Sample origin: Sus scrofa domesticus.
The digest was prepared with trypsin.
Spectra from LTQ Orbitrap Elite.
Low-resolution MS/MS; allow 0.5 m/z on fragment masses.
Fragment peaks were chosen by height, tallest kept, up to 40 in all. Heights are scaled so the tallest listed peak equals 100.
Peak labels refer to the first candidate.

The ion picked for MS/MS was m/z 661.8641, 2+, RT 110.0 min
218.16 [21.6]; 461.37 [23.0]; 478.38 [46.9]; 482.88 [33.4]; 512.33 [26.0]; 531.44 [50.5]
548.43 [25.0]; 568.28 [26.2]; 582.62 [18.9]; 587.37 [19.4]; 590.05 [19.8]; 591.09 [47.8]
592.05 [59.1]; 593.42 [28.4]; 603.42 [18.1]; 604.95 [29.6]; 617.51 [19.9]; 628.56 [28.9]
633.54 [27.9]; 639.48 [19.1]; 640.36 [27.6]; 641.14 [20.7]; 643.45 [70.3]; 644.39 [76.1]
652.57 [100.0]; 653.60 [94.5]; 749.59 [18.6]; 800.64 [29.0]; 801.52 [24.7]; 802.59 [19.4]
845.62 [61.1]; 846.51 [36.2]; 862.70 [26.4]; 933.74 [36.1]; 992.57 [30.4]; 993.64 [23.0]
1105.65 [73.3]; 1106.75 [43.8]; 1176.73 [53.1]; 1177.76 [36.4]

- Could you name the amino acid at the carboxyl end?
  Residue: lysine (K).

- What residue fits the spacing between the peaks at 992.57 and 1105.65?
  Difference 113.08, in line with leucine or isoleucine (L/I) (residue mass 113.08).

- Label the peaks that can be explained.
  218.16 is y2 +AK, 478.38 is y4 +FI, 593.42 is y5 +D, 749.59 is y6 +R, 862.70 is y7 +I, 933.74 is y8 +A, 531.44 is y9^2+ +Q, 604.95 is y10^2+ +F, 992.57 is b8, 1105.65 is b9 +I, 1176.73 is b10 +A, 461.37 is b4 or y4-NH3, 845.62 is b7 or y7-NH3, 993.64 is b8 iso1, 1106.75 is b9 iso1, 1177.76 is b10 iso1

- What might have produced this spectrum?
  NFQAIRDFIAK (prob. 0.99)